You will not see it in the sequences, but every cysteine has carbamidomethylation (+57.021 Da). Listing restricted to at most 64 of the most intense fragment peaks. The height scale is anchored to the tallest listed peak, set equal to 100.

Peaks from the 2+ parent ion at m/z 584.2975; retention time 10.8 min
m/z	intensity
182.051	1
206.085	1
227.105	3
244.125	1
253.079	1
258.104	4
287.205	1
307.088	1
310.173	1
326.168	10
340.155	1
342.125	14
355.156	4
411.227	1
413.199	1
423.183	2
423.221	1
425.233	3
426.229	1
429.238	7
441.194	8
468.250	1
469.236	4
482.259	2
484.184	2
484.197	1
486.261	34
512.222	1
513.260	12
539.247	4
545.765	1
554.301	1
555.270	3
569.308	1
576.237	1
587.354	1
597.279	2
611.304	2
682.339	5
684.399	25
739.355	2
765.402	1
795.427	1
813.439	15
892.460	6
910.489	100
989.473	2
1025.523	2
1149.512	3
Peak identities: 429.238 y4+; 486.261 y5+; 684.399 y7+; 813.439 y8+; 910.489 y9+; 1025.523 y10+; 513.260 y10++; 258.104 b3+; 355.156 b4+; 484.197 b5+; 682.339 b7+; 739.355 b8+; 469.236 y5-NH3+; 795.427 y8-H2O+; 326.168 internal PEV; 340.155 internal GPNA; 342.125 internal DPE; 425.233 internal PEVV; 441.194 internal DPEV
Proposed peptides:
* AADPEVVGPNAK (prob. 0.99)
Modified residues: none | Theoretical neutral mass: 1166.5932 Da | Precursor error: -10.9 ppm | Precursor neutral mass: 1166.580 Da | Specificity: one end was not made by the enzyme

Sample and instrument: Digestion of the proteins employed trypsin.